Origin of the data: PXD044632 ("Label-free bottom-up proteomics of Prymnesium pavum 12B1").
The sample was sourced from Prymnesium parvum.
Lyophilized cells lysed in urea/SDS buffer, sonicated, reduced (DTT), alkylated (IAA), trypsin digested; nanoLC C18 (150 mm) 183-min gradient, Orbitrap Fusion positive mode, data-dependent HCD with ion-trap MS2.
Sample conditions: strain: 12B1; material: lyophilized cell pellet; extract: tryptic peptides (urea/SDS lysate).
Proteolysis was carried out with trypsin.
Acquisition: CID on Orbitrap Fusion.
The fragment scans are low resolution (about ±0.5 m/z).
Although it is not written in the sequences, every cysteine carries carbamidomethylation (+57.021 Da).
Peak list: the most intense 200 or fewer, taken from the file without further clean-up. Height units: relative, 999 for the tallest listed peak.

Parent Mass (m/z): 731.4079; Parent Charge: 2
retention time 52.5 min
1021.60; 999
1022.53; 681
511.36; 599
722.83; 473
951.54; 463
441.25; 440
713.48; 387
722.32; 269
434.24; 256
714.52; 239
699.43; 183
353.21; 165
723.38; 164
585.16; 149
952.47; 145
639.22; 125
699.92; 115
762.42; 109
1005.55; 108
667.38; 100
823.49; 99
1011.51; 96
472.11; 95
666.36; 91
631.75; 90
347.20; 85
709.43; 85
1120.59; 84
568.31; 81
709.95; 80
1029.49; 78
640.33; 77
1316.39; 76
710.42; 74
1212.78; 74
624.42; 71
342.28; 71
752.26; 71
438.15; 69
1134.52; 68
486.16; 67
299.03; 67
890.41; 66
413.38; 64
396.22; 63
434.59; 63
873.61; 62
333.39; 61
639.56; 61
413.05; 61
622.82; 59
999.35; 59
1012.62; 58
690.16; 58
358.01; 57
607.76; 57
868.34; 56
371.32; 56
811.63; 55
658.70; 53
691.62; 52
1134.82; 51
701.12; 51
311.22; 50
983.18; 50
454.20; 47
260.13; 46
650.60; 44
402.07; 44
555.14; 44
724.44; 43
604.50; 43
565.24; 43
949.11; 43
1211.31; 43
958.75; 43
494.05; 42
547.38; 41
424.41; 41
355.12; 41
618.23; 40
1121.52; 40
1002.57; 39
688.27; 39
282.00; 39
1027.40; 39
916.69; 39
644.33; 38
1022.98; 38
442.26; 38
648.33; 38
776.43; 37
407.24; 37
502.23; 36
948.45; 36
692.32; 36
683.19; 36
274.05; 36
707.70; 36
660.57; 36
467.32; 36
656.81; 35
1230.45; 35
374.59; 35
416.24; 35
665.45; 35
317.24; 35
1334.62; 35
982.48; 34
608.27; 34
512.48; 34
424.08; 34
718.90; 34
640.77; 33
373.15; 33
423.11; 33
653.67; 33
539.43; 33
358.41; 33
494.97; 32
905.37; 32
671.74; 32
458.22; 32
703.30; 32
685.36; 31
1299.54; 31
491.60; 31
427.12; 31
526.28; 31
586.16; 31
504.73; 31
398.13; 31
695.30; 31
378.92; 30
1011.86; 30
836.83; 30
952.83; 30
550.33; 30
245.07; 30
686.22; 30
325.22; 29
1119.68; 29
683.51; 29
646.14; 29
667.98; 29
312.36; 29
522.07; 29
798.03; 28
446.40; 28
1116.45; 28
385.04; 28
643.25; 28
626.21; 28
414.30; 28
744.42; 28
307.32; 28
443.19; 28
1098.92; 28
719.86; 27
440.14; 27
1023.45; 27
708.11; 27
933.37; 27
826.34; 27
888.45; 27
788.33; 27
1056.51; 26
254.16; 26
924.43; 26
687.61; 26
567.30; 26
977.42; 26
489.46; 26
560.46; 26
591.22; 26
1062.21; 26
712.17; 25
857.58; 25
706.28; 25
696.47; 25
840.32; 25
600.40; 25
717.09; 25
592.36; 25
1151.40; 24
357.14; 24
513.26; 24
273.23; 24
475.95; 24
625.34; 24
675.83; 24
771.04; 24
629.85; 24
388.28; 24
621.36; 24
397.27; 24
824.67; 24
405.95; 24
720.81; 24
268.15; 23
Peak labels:
- 1021.60: y10
- 1022.53: y10 M+1
- 511.36: y5
- 722.83: parent-H2O++
- 951.54: b10
- 441.25: b5
- 952.47: b10 M+1
- 639.22: y6
- 823.49: b9
- 1120.59: y11
- 342.28: b4
- 1121.52: y11 M+1
- 442.26: b5 M+1
- 317.24: y3
- 512.48: y5 M+1
- 824.67: b9 M+1
Shortlist: {"AAAQVPLTAQPPAAR": "99%"}
Modifications: none
Chemical formula: C64H108N20O19
Precursor mass error: -6.0 ppm
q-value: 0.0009
From protein: CCR4-NOT transcription complex subunit 3 (AB1Y20_000584, A0AB34K8F4)
Protein positions: 350-364
Order taken from the database: A1-Q4, P6-A9, A13-R15